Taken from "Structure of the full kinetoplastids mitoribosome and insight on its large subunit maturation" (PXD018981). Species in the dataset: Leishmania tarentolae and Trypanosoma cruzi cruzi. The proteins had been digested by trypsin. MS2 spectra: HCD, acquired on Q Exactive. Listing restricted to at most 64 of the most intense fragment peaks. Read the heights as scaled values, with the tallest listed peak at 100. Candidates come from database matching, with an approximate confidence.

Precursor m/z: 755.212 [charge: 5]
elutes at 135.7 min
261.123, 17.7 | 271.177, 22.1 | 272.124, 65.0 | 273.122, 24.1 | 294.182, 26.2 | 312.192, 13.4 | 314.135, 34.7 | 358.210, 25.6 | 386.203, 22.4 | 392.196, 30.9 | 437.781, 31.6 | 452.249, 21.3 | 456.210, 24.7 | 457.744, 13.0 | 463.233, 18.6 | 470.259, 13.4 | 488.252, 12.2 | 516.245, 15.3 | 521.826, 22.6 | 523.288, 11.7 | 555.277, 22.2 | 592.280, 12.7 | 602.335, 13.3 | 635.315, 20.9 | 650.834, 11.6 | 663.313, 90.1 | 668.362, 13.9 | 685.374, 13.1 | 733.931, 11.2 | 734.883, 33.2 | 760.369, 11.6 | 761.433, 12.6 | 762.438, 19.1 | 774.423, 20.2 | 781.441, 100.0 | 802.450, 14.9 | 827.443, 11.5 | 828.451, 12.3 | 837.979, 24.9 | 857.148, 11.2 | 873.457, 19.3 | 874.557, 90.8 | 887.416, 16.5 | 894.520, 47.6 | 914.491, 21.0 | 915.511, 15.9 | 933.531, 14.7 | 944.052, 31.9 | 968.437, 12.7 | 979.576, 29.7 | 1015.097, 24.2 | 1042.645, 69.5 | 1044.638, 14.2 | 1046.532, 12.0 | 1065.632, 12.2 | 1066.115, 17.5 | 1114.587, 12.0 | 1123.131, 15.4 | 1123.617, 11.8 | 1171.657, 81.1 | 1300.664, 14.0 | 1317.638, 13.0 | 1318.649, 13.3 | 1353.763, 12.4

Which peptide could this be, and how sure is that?
  AEAPFFPLTASAGGLPDTAAVLAHLSSHPAPYVVLRK: 0.99

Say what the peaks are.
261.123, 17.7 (int(PY)) | 271.177, 22.1 (unknown) | 272.124, 65.0 (b3) | 273.122, 24.1 (int(SAGG)) | 294.182, 26.2 (int(PLT-H2O)) | 312.192, 13.4 (int(PLT)) | 314.135, 34.7 (int(PDT)) | 358.210, 25.6 (unknown) | 386.203, 22.4 (unknown) | 392.196, 30.9 (int(PFF)) | 437.781, 31.6 (y7^2+) | 452.249, 21.3 (unknown) | 456.210, 24.7 (int(PDTAA)) | 457.744, 13.0 (unknown) | 463.233, 18.6 (int(APFF)) | 470.259, 13.4 (int(PLTAS)) | 488.252, 12.2 (a5) | 516.245, 15.3 (b5) | 521.826, 22.6 (y9^2+) | 523.288, 11.7 (unknown) | 555.277, 22.2 (int(PDTAAV)) | 592.280, 12.7 (unknown) | 602.335, 13.3 (int(PFFPL)) | 635.315, 20.9 (unknown) | 650.834, 11.6 (unknown) | 663.313, 90.1 (b6) | 668.362, 13.9 (unknown) | 685.374, 13.1 (unknown) | 733.931, 11.2 (y13^2+) | 734.883, 33.2 (unknown) | 760.369, 11.6 (b7) | 761.433, 12.6 (unknown) | 762.438, 19.1 (unknown) | 774.423, 20.2 (unknown) | 781.441, 100.0 (y22^3+) | 802.450, 14.9 (y14^2+) | 827.443, 11.5 (unknown) | 828.451, 12.3 (unknown) | 837.979, 24.9 (y15^2+) | 857.148, 11.2 (y25^3+) | 873.457, 19.3 (b8) | 874.557, 90.8 (y7) | 887.416, 16.5 (unknown) | 894.520, 47.6 (y16^2+) | 914.491, 21.0 (unknown) | 915.511, 15.9 (unknown) | 933.531, 14.7 (y28^3+) | 944.052, 31.9 (y17^2+) | 968.437, 12.7 (unknown) | 979.576, 29.7 (y18^2+) | 1015.097, 24.2 (y19^2+) | 1042.645, 69.5 (y9) | 1044.638, 14.2 (unknown) | 1046.532, 12.0 (unknown) | 1065.632, 12.2 (y20^2+) | 1066.115, 17.5 (unknown) | 1114.587, 12.0 (unknown) | 1123.131, 15.4 (y21^2+) | 1123.617, 11.8 (unknown) | 1171.657, 81.1 (y22^2+) | 1300.664, 14.0 (unknown) | 1317.638, 13.0 (b14) | 1318.649, 13.3 (b14 isotope) | 1353.763, 12.4 (y12)

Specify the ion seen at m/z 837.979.
m/z 837.979 is labelled y15^2+, which refers to the last 15 residues (AHLSSHPAPYVVLRK), charge 2+.

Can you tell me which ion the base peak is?
m/z 781.441 corresponds to y22^3+, i.e. the last 22 residues (PDTAAVLAHLSSHPAPYVVLRK), charge 3+.